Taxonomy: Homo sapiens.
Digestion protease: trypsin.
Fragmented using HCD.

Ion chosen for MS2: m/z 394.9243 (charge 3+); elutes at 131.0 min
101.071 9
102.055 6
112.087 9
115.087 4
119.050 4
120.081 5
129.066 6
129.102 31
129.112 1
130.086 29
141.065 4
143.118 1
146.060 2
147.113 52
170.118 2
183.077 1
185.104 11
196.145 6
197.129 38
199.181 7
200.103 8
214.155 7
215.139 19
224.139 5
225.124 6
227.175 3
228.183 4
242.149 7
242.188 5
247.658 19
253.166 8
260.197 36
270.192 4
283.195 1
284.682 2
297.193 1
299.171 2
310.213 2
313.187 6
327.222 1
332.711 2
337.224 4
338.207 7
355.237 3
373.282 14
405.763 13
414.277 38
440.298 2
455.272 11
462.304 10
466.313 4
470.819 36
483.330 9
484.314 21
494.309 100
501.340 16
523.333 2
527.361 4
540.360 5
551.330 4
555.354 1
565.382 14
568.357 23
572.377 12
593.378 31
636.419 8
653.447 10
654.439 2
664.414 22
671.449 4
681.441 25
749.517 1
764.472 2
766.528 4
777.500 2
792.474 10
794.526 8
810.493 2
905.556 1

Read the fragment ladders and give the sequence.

The precursor at m/z 394.9243, charge 3+, has a neutral mass of 1181.751 Da.

y series, C-terminal residue first, counted from water plus a proton (19.018):
y1 147.113: +128.095 = K
y2 260.197: +113.084 = L/I
y3 373.282: +113.085 = L/I
y4 501.340: +128.058 = Q
y5 572.377: +71.037 = A
y6 671.449: +99.072 = V
From the last y ion to the intact peptide (MH+): 511.31 = a gap (residues unknown)

Putting the steps together: [511.31]VAQLLK. This is not a full sequence. Any L could be I.

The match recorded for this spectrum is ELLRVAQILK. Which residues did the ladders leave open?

ELLR weighs 511.312, for the gap of 511.31.
Calculated mass 1181.750 Da; observed 1181.751 Da.

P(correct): 99%
Ion assignments:
- Imm-Q, 101.071
- a1, 102.055
- Imm-R-NH3, 112.087
- y1-H2O, 129.102
- Imm-R, 129.112
- y1-NH3, 130.086
- y1, 147.113
- int(LL-CO), 199.181
- int(AQ), 200.103
- int(QI-CO), 214.155
- a2, 215.139
- b2-H2O, 225.124
- int(LL), 227.175
- int(QI), 242.149
- y2-H2O, 242.188
- b4-H2O(2+), 247.658
- y2, 260.197
- int(LR), 270.192
- b5-H2O(2+), 297.193
- int(VAQ), 299.171
- int(AQI), 313.187
- b6-H2O(2+), 332.711
- b3-H2O, 338.207
- int(QIL), 355.237
- y3, 373.282
- y7-NH3(2+), 405.763
- y7(2+), 414.277
- int(LRVA), 440.298
- int(RVAQ), 455.272
- y8-NH3(2+), 462.304
- y8(2+), 470.819
- y4-H2O, 483.330
- y4-NH3, 484.314
- b4-H2O, 494.309
- y4, 501.340
- y9(2+), 527.361
- y5-NH3, 555.354
- y5, 572.377
- b5-H2O, 593.378
- b6-H2O, 664.414
- y6, 671.449
- b7-H2O, 792.474
- b8-H2O, 905.556